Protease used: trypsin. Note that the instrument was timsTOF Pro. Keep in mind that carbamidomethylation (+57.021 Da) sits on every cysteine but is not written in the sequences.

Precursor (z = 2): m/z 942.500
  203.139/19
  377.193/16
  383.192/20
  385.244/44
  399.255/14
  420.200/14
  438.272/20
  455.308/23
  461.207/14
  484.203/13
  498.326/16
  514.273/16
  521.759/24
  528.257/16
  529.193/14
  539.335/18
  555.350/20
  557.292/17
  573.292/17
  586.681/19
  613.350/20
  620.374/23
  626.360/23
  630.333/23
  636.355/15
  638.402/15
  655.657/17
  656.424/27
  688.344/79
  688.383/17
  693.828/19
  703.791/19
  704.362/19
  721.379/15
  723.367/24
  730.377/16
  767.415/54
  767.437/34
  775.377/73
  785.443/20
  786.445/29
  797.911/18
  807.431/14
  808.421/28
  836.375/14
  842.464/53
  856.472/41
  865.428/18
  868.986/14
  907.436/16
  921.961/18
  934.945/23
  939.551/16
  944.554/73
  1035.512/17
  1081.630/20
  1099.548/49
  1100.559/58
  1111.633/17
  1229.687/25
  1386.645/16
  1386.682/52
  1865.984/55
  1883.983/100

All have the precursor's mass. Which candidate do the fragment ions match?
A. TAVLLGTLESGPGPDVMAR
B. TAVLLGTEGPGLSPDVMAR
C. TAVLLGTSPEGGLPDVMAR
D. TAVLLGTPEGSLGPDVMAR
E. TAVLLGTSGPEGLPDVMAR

B

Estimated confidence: 0.99
Annotated peaks: 377.193: y3, 385.244: b4, 498.326: b5, 555.350: b6, 573.292: y5-H2O, 688.344: y6, 693.828: y14²⁺, 767.437: b8-H2O, 775.377: y7, 785.443: b8, 797.911: y16-H2O²⁺, 842.464: b9, 856.472: y17²⁺, 1099.548: y11, 1100.559: y11+i, 1386.682: y14, 1883.983: prec